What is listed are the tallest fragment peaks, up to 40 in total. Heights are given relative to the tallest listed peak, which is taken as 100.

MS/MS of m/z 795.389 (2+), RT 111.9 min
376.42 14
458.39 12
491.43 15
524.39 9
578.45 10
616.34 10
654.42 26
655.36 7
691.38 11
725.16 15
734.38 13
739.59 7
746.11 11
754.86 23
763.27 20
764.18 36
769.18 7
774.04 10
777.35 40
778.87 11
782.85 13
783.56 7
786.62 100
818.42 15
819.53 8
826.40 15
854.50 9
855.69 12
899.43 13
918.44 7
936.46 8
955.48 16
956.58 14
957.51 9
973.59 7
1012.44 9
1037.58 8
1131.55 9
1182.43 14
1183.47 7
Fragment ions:
  376.42 y1 +K[+229.1629]
  491.43 y2 +D
  654.42 y3 +Y
  725.16 y4 +A
  826.40 y5 +T
  955.48 y6 +E
  764.18 b6
  936.46 b8 +TA
  918.44 b8-18
  786.62 p-18(2+)
  655.36 y3 13C
Ranked matches:
1. FEATWETAYDK[+229.1629] [high, 99%]
PTMs: a TMT 6/10/11-plex tag on K11
Monoisotopic mass: 1588.7612 Da
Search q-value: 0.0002
Source protein: Adhesion G protein-coupled receptor L2 (Adgrl2, Q8JZZ7)
Position in protein: 302-312
Taxon: Mus musculus
Measured neutral mass: 1588.763 Da
Order taken from the database: F1-W5

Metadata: Sample species: Mus musculus. Sample conditions: strain: C2C12; material: myoblast cells; treatment: APEX-galectin-1 proximity labeling; extract: streptavidin enrichment of biotinylated proteins. Proteins were cut into peptides with trypsin. MS instrument: Orbitrap Fusion | fragmentation: CID. Fragments were measured at unit resolution, so match them within 0.5 m/z.